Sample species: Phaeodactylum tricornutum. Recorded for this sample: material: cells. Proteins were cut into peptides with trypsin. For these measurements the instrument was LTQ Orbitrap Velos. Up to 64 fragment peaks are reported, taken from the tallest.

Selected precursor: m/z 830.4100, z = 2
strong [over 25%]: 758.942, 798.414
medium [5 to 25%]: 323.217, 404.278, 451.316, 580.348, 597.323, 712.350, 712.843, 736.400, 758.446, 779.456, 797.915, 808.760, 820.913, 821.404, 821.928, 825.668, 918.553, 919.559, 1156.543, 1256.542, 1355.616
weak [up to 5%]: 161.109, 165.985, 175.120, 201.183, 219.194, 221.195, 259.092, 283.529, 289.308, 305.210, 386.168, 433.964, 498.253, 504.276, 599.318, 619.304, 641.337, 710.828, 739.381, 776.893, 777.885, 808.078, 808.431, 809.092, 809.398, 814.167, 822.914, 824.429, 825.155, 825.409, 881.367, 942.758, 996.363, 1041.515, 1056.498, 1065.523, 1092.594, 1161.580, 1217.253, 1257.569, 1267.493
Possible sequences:
1. (itraq8)-VLFDM(ox)DDDTLR	near certain
Theoretical neutral mass: 1658.8128 Da
Matched intensity: 40%
Bond coverage: 5 of 10
Source protein: RING-type E3 ubiquitin transferase (hUfd2, B7FZ62)
Position in protein: 675-685
Observed mass: 1658.805 Da
Residues whose order the peaks leave open: L2-D4, M5-D6, D8-L10
Fragment annotation: 175.120: y1 | 504.276: y4 | 619.304: y5 | 881.367: y7 | 1256.542: y10 | 404.278: b1 | 779.456: b4 | 1041.515: b6 | 1156.543: b7 | 798.414: precursor-CH4SO^2+ | 821.404: precursor-H2O^2+ | 305.210: whole tag